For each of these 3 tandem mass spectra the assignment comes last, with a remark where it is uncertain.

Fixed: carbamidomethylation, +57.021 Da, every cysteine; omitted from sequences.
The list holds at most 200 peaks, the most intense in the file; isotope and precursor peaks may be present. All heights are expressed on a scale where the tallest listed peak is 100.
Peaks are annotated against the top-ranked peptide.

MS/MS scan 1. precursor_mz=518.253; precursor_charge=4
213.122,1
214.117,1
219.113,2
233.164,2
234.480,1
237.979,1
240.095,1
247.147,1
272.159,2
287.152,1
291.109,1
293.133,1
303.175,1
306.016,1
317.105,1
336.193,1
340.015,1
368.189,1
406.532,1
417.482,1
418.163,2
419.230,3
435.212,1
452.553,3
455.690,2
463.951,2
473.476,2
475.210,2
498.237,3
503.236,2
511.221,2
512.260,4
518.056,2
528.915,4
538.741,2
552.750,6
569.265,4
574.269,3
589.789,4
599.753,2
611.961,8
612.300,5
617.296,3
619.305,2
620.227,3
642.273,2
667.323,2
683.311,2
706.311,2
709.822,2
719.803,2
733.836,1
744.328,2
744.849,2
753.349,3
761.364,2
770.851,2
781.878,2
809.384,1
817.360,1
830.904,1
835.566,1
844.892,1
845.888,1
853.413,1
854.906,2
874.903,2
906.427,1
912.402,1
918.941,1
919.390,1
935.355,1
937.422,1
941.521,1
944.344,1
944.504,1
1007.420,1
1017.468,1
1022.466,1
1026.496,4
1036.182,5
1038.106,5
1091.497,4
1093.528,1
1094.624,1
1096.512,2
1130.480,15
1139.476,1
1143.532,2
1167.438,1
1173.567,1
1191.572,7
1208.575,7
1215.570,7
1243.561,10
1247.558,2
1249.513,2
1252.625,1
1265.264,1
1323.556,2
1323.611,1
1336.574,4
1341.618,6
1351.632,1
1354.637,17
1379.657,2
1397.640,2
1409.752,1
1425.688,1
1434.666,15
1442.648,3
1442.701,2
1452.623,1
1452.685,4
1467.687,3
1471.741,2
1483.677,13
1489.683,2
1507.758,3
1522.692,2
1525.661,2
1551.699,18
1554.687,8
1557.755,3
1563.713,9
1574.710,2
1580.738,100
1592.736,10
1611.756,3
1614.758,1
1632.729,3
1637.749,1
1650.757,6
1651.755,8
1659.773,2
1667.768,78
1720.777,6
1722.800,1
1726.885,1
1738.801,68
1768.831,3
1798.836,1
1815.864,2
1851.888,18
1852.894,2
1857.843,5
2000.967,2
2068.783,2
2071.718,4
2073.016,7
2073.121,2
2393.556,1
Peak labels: none made
Candidate: unknown
Precursor neutral mass: 2068.983 Da

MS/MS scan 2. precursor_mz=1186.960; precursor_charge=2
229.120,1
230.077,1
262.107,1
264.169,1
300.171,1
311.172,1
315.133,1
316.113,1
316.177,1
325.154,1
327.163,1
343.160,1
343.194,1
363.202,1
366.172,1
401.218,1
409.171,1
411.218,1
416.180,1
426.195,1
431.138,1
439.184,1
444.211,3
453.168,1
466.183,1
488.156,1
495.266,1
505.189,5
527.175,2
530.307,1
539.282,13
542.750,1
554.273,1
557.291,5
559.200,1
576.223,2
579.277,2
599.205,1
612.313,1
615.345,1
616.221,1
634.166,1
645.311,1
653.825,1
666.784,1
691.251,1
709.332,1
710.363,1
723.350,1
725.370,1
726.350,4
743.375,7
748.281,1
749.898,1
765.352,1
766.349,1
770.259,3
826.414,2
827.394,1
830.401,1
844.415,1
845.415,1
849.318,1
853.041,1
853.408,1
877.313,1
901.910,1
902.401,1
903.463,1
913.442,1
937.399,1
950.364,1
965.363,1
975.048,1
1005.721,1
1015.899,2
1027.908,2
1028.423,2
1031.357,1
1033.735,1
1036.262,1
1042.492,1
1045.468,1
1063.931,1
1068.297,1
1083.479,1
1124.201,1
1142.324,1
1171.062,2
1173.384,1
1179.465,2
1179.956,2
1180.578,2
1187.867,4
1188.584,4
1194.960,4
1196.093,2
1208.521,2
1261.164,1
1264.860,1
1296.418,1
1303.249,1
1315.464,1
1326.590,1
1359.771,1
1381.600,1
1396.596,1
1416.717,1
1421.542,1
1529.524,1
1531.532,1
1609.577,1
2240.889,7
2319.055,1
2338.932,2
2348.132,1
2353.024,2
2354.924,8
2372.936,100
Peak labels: 262.107: y2 +EN; 505.189: y5 +GEG; 576.223: y6 +A; 691.251: y7 +D; 748.281: y8 +G; 877.313: y9 +E; 1529.524: y15; 230.077: b2 +DN; 343.160: b3 +L; 444.211: b4 +T; 557.291: b5 +L; 743.375: b6 +W; 844.415: b7 +T; 1381.600: b12; 2240.889: b21; 431.138: y4-NH3; 488.156: y5-NH3; 559.200: y6-NH3; 1031.357: y11-H2O; 325.154: b3-H2O; 426.195: b4-H2O; 539.282: b5-H2O; 725.370: b6-H2O; 726.350: b6-NH3; 826.414: b7-H2O; 827.394: b7-NH3; 913.442: b8-H2O; 2372.936: precursor; 316.113: int(EGE); 401.218: int(TLW)
Candidate: DNLTLWTSENQGDEGDAGEGEN + a sodium ion in place of a proton (+21.982 Da) (site open)
Chance of being right: 40%
Could also be: something unlisted (confidence 60%)
Precursor neutral mass: 2371.905 Da

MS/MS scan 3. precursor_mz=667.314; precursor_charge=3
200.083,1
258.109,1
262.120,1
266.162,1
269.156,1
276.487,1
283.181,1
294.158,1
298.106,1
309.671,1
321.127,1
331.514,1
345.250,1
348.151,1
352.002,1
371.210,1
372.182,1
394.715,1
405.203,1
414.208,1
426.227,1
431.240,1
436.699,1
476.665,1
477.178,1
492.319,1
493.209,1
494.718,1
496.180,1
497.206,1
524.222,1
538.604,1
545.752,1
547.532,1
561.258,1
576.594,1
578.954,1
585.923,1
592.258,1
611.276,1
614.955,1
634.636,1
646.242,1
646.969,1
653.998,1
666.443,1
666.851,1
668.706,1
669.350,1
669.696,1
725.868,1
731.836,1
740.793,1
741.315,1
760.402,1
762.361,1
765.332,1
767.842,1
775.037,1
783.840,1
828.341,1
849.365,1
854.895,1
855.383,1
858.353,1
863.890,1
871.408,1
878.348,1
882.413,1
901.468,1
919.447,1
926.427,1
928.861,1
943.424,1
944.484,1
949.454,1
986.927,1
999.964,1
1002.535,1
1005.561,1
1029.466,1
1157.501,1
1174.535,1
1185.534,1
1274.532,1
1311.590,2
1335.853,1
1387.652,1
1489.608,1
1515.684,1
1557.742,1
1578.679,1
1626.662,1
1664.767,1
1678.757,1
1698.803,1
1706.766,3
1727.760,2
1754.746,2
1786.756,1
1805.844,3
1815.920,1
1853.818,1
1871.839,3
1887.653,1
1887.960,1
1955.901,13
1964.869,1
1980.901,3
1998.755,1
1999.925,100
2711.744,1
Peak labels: 345.250: y3 +VVK; 492.319: y4 +F; 1706.766: y15; 1805.844: y16 +V; 294.158: b3 +GHV; 828.341: b15^2; 1754.746: b16 +V; 1853.818: b17 +V; 266.162: a3; 1999.925: precursor
Candidate: GHVFEESQVAGTPMFVVK, carrying a calcium ion in place of two protons (+37.947 Da) at an undetermined site
Chance of being right: 25%
Could also be: something unlisted (confidence 75%)
Precursor neutral mass: 1998.920 Da

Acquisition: Organism(s): Homo sapiens. Proteins were cut into peptides with trypsin. Run on Q Exactive. Fragment peaks have been charge-reduced to 1+ wherever their charge could be determined.